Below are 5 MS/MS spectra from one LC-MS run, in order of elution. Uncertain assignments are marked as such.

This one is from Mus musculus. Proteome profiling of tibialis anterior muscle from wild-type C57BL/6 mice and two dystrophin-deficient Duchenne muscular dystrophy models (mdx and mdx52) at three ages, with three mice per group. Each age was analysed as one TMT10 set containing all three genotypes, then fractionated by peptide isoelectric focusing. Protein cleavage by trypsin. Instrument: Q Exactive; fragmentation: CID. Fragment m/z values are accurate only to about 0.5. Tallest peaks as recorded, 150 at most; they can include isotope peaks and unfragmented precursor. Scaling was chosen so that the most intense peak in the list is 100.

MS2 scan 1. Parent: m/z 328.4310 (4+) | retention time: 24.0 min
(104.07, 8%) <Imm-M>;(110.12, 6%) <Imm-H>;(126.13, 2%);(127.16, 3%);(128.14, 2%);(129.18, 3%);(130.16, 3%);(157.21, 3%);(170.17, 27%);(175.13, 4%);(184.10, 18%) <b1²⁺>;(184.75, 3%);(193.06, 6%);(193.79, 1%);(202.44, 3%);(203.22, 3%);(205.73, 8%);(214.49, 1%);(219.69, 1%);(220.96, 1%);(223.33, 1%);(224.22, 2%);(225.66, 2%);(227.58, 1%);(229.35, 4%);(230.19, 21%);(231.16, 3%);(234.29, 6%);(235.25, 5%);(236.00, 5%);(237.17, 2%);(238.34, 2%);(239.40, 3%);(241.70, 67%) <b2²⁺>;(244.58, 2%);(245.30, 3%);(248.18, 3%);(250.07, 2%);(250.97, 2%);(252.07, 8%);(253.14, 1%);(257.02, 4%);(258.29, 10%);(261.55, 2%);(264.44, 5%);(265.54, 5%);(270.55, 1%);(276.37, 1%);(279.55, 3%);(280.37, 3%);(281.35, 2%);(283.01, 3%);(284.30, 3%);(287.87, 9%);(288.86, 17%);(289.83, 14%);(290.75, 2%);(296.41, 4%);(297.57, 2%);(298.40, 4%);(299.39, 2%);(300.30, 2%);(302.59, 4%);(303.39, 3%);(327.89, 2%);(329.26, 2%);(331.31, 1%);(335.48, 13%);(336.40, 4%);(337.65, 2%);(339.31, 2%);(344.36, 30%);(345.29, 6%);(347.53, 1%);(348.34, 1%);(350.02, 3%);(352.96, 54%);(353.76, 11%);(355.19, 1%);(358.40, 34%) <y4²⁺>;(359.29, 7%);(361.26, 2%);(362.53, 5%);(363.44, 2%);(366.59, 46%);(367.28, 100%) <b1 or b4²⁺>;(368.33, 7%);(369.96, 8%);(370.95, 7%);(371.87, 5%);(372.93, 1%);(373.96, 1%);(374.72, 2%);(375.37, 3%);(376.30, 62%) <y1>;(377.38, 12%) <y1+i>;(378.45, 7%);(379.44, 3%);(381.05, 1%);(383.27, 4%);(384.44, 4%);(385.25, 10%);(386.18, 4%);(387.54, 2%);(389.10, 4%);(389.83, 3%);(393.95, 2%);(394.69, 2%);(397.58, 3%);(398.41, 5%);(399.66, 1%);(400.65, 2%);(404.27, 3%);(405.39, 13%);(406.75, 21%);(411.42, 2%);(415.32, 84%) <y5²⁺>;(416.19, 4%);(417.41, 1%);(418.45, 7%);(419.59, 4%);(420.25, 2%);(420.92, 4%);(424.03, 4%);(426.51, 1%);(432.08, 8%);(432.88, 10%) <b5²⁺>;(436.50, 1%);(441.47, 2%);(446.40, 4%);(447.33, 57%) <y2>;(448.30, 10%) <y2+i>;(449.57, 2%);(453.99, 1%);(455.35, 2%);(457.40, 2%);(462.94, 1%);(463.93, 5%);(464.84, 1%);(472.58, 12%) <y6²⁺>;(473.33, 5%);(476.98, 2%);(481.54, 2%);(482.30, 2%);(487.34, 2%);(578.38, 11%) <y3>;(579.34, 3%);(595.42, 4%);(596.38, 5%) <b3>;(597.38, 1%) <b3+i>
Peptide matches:
- (tmt)-HN(deam)NHMAK(tmt) (confidence 70%)
- (tmt)-HNN(deam)HMAK(tmt) (confidence 10%)

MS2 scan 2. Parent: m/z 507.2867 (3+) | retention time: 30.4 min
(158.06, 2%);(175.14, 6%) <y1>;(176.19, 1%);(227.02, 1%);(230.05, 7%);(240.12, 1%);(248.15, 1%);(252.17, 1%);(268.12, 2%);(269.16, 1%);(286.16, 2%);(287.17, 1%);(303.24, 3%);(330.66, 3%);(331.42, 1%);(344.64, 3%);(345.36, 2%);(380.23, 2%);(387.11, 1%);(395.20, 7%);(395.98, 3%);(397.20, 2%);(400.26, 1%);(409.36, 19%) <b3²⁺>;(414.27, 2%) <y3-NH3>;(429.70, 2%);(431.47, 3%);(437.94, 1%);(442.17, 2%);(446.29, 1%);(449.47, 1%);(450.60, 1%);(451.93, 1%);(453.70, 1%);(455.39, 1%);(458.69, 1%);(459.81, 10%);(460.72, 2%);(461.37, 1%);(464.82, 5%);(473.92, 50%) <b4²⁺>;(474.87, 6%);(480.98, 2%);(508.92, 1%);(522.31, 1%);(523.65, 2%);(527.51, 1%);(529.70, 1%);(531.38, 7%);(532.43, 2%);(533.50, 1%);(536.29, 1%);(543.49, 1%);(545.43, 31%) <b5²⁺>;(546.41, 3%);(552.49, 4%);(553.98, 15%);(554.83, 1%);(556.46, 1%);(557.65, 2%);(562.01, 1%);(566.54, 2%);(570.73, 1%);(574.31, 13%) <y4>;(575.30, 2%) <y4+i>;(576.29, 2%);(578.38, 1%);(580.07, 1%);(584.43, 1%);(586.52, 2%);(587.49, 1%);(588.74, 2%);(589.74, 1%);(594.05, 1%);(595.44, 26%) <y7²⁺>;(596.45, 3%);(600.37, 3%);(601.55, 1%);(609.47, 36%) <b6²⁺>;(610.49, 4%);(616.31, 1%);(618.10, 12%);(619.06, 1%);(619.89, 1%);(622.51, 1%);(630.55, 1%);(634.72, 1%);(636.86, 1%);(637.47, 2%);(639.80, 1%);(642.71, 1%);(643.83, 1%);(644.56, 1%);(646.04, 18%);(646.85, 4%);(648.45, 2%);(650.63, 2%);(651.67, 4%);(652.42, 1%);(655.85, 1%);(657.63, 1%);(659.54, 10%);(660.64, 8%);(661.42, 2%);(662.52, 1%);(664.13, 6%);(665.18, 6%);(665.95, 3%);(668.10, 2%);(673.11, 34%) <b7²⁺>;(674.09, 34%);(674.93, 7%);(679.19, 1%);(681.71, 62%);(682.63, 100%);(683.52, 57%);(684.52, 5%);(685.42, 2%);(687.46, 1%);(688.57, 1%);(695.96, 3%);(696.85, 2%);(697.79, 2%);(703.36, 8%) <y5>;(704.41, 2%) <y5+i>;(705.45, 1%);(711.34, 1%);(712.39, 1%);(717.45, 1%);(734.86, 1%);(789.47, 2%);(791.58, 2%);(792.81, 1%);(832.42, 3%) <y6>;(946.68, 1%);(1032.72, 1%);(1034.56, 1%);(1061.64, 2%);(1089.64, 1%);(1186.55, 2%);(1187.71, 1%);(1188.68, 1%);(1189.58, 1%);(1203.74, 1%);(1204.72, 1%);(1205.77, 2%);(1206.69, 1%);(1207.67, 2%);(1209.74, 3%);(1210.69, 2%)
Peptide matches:
- (tmt)-TK(tmt)EEE(me)QQR (confidence 90%)

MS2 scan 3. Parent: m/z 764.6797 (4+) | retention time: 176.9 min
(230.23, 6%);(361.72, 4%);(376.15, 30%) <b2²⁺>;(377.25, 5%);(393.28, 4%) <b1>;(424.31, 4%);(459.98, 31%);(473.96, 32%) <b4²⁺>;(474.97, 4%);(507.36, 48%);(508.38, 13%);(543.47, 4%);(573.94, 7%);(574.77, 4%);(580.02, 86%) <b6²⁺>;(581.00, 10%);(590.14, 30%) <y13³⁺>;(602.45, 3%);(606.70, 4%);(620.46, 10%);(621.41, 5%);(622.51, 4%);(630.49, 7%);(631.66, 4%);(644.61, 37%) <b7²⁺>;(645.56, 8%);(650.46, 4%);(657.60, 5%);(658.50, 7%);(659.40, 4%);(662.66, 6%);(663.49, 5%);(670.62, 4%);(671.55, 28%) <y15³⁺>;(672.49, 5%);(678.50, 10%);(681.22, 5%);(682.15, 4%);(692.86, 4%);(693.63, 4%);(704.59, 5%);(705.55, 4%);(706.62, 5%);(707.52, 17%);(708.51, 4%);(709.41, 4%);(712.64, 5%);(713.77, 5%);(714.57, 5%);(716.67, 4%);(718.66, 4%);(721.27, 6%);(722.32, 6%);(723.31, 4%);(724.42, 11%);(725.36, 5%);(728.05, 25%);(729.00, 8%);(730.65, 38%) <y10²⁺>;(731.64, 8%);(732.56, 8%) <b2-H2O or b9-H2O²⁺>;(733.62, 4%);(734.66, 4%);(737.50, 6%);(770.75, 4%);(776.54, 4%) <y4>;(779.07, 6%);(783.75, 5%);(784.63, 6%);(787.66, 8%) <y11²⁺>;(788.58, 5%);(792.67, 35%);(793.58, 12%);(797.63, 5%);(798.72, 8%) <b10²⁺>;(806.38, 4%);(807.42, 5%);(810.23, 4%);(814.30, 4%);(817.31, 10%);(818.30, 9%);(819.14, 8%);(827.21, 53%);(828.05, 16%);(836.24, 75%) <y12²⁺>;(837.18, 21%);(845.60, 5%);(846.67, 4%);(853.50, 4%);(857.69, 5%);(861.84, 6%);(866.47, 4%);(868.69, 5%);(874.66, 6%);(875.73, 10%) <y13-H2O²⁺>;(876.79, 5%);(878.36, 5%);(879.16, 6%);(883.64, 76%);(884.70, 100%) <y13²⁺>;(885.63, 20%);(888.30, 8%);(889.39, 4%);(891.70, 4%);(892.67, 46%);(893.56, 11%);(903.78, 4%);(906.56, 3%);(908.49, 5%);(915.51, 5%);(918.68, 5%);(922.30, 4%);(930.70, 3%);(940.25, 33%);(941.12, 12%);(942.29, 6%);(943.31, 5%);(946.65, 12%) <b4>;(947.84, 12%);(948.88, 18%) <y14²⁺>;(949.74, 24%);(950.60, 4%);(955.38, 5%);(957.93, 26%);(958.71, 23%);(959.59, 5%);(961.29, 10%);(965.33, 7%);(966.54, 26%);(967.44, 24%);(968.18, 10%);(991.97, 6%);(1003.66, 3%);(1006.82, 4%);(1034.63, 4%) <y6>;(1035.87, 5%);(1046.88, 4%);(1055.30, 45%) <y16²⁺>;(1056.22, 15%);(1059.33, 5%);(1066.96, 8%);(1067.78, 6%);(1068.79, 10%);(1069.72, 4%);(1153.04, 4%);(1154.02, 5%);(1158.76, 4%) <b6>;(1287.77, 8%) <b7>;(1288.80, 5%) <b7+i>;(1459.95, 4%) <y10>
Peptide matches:
- (tmt)-YK(tmt)PVPDEPPNPTNIEEMLK(tmt)R selected as M+1 (confidence 90%)

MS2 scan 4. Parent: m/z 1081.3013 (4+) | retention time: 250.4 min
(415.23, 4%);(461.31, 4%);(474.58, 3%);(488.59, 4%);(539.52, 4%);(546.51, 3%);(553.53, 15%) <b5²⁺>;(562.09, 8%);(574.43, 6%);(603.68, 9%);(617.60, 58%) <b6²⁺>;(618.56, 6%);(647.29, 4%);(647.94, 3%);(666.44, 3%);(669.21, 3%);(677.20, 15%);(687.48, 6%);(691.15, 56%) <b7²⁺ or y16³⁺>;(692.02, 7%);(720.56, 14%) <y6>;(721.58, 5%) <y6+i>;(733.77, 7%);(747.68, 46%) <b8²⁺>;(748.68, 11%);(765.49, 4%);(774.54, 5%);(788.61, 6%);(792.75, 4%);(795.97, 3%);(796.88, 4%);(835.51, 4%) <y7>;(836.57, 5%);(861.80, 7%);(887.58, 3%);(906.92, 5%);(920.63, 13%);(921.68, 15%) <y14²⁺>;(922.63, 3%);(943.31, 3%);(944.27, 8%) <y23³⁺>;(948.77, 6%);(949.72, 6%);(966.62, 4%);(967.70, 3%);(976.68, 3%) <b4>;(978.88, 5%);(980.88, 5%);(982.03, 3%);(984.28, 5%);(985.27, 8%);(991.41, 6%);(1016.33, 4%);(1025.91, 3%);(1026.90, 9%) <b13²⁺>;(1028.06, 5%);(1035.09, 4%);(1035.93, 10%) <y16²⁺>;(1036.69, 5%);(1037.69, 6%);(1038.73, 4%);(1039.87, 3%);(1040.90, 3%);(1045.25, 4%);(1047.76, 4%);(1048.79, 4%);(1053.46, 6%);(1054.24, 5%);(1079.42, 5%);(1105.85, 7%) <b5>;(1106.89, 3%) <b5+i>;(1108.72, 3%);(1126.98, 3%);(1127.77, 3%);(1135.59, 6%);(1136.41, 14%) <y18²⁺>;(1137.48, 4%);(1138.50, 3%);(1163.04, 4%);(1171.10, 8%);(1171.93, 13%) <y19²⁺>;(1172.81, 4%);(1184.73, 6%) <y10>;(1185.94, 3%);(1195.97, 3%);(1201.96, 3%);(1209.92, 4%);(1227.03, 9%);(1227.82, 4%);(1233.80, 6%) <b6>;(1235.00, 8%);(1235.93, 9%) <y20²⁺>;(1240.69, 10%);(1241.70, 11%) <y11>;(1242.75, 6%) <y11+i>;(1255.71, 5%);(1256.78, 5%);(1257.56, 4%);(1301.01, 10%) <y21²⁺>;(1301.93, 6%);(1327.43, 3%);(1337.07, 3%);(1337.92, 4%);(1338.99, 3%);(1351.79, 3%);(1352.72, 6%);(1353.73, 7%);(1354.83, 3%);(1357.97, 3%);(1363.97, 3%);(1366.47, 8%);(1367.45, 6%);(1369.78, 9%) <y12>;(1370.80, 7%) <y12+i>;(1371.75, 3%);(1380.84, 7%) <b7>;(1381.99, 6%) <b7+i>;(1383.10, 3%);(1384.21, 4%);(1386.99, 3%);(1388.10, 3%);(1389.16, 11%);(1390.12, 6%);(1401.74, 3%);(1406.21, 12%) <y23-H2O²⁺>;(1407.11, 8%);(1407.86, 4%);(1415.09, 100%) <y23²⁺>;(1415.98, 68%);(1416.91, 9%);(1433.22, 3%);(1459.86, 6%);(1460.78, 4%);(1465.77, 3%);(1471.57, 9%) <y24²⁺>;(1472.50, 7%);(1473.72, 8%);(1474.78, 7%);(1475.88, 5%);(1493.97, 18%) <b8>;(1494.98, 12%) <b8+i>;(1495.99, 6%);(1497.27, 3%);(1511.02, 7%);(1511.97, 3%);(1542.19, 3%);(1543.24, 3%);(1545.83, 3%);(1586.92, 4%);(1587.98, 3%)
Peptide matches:
- (tmt)-K(tmt)IEFEQFLPMMQAISNN(deam)K(tmt)DQGGYEDFVEGLR (confidence 45%)
- (tmt)-K(tmt)IEFEQFLPMMQAISNNK(tmt)DQ(deam)GGYEDFVEGLR (confidence 25%)
- (tmt)-K(tmt)IEFEQFLPMMQ(deam)AISNNK(tmt)DQGGYEDFVEGLR (confidence 10%)
- (tmt)-K(tmt)IEFEQFLPMMQAISN(deam)NK(tmt)DQGGYEDFVEGLR (confidence 5%)

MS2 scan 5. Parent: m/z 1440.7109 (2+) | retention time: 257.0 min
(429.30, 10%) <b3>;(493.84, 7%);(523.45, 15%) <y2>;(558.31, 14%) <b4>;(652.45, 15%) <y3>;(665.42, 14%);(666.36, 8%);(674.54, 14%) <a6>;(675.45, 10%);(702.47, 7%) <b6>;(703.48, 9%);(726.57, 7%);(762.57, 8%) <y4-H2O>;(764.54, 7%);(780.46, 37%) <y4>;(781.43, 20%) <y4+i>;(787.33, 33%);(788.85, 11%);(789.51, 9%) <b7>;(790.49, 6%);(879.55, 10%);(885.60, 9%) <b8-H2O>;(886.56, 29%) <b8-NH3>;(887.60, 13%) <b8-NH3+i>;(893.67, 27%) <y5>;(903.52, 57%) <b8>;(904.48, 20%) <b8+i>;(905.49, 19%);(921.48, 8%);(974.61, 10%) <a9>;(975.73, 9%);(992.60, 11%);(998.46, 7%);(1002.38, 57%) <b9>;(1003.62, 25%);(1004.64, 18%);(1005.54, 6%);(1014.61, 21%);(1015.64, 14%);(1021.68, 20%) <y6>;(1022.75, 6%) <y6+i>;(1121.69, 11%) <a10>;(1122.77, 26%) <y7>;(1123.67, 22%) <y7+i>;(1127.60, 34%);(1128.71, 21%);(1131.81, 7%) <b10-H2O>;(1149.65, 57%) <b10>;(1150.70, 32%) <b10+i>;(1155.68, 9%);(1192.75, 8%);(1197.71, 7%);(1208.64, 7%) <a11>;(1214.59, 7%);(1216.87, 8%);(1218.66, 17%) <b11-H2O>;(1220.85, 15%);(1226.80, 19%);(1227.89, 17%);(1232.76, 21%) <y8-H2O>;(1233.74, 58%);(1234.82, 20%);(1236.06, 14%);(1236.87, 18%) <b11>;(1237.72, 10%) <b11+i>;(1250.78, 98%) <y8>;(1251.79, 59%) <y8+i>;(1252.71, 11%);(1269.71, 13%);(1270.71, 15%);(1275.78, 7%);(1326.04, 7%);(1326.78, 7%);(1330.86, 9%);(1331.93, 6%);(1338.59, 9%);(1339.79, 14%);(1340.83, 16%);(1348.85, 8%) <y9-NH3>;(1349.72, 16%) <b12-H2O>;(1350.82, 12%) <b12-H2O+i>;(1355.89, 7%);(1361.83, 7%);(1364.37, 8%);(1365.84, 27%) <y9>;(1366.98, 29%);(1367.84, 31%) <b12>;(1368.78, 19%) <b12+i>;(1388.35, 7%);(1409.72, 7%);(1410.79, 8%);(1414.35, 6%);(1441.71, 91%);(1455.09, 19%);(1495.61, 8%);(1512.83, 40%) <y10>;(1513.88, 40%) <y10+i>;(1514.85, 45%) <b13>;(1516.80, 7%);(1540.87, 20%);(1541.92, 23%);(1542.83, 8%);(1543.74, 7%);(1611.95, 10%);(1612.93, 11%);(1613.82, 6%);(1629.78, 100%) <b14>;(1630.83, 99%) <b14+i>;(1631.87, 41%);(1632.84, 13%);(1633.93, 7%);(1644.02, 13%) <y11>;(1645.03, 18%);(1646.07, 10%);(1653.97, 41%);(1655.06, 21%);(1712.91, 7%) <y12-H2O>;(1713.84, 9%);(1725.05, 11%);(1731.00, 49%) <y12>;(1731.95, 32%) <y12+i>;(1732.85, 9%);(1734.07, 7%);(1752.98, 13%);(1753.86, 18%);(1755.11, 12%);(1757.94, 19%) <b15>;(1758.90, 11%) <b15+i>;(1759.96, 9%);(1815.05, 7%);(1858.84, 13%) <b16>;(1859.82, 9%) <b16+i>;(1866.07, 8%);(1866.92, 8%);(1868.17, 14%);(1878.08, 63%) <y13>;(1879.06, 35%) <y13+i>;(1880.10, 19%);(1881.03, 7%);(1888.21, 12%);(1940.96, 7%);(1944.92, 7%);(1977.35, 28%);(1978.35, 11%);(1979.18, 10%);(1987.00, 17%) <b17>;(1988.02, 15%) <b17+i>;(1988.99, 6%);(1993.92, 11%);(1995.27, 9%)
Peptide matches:
- (tmt)-AGAEGSSNVFSMFDQTQIQEFK(tmt) selected as M+1 (confidence 85%)